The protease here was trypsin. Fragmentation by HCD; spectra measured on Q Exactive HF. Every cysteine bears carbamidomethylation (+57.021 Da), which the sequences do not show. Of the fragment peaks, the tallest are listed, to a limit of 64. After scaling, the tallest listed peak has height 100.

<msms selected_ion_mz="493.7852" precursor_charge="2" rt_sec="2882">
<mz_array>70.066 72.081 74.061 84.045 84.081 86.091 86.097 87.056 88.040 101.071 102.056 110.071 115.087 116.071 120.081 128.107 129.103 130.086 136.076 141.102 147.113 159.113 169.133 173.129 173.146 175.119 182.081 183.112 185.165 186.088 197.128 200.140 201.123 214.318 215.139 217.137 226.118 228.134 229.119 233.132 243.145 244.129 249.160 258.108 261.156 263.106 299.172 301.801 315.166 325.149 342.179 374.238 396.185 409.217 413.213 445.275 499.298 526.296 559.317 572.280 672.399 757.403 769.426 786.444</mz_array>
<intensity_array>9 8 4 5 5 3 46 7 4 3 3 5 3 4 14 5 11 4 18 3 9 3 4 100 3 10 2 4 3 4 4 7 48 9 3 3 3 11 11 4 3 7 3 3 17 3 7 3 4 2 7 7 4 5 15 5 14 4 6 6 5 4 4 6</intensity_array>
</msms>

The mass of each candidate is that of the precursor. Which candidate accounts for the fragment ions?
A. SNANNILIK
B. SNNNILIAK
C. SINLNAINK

SINLNAINK, option C.

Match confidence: confident, 99%
Assignments: 84.08 immonium K-NH3 | 86.10 immonium L/I | 87.06 immonium N | 129.10 y1-H2O | 130.09 y1-NH3 | 147.11 y1 | 173.13 a2 | 183.11 b2-H2O | 186.09 int(NA) | 200.14 int(IN-CO) | 201.12 b2 | 228.13 int(IN) | 243.15 y2-H2O | 244.13 y2-NH3 | 261.16 y2 | 299.17 int(LNA) | 315.17 b3 | 374.24 y3 | 413.21 int(NLNA) | 445.28 y4 | 559.32 y5 | 672.40 y6 | 769.43 y7-NH3 | 786.44 y7